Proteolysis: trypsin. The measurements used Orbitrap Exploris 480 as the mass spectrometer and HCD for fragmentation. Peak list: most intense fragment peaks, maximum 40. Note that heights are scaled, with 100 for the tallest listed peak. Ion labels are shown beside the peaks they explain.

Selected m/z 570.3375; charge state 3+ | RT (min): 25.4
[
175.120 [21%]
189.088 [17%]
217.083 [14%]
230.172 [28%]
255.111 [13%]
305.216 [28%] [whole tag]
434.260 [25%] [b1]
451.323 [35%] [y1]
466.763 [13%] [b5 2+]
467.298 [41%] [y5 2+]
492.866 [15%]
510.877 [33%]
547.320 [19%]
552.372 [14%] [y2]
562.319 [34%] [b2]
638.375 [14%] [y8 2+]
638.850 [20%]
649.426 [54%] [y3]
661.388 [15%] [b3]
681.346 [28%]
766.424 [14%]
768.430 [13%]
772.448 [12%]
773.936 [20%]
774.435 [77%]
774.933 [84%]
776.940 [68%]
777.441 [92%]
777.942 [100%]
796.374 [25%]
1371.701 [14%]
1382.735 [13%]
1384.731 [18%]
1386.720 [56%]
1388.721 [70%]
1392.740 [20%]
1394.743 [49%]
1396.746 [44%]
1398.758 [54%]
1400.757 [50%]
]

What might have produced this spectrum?
[TMTpro]-EQVDRQPTK[TMTpro] - 0.99

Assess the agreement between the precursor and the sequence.
By calculation the m/z is 570.3328, which means an error of +8.3 ppm.

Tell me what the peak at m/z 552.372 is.
m/z 552.372: y2, the last 2 residues (TK), charge 1+.

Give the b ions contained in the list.
b1, b2, b3 and b5.